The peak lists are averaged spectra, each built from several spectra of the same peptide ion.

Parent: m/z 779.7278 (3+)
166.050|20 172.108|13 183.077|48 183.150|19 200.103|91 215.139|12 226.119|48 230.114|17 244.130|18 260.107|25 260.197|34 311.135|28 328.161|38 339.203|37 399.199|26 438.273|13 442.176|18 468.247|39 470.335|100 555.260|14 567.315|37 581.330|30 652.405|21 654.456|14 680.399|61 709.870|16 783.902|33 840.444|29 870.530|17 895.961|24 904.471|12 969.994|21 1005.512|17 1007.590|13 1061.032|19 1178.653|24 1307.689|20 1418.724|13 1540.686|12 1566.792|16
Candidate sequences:
#1 AQQAMQLMQEGNHTDALPLLK - 99%
Modified residues: none
Chemical formula: C99H165N29O32S2
Explained intensity: 62%
Residues whose order the peaks leave open: A1-Q2, M8-Q9, G11-N12, T14-D15, A16-L17, P18-L19, L20-K21
Explained peaks: y(4) at 470.34, b(2) at 200.10, b(2)-NH3 at 183.08, b(3) at 328.16, y(2) at 260.20, y(14)^2 at 783.90, y(15)^2 at 840.44, b(3)-NH3 at 311.14, b(4) at 399.20, int(MQ) at 260.11, y(16)-NH3^2 at 895.96, y(11) at 1178.65, y(17)^2 at 969.99, y(12) at 1307.69, y(19)-NH3^2 at 1061.03, y(18)^2 at 1005.51, y(8) at 870.53, y(13)-NH3^2 at 709.87, y(14) at 1566.79, y(6) at 654.46, y(9) at 1007.59, a(2) at 172.11, y(13)-NH3 at 1418.72, y(16)^2 at 904.47

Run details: The specimen is from Escherichia coli. Note that fragmentation was by HCD.